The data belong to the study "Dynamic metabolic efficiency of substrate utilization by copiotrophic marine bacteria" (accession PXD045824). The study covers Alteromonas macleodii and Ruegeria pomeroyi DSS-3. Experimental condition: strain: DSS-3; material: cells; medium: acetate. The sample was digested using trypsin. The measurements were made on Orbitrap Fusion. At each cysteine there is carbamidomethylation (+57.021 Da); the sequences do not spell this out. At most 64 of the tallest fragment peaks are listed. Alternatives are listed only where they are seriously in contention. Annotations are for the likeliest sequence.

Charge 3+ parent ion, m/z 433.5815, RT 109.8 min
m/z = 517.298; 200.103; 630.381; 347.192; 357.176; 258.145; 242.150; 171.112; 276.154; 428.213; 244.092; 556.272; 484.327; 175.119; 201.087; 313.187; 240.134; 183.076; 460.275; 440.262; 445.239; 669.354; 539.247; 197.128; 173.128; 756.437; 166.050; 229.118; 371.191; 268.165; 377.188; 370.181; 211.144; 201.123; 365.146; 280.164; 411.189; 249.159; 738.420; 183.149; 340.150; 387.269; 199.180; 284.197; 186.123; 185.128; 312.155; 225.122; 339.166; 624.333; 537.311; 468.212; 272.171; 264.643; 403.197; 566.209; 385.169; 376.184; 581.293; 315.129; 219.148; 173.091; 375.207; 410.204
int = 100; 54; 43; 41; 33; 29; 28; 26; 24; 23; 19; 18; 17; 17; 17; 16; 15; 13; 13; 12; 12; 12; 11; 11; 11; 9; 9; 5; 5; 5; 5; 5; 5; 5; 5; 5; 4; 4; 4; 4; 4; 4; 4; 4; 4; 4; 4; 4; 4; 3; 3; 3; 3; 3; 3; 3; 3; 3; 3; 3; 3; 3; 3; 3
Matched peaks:
mz,ion
276.154,y2
347.192,y3
460.275,y4
517.298,y5
630.381,y6
200.103,b2
313.187,b3
428.213,b4
556.272,b5
669.354,b6
258.145,y2-H2O
183.076,b2-NH3
410.204,b4-H2O
411.189,b4-NH3
539.247,b5-NH3
171.112,LG internal
173.091,AE-CO internal
185.128,LA internal
201.087,AE internal
201.123,LD-CO internal
229.118,LD internal
242.150,QL internal
244.092,DQ internal
284.197,LLG internal
357.176,QLD internal
371.191,GLAE internal
Matches:
* AQLDQLLGLAEK: 0.99
Mods: none
Error: -1.1 ppm
Share of listed intensity explained: 71%
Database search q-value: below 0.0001
Protein: Ribonuclease PH (rph, Q5LWF6)
Residues: 212-223
Observed mass: 1297.723 Da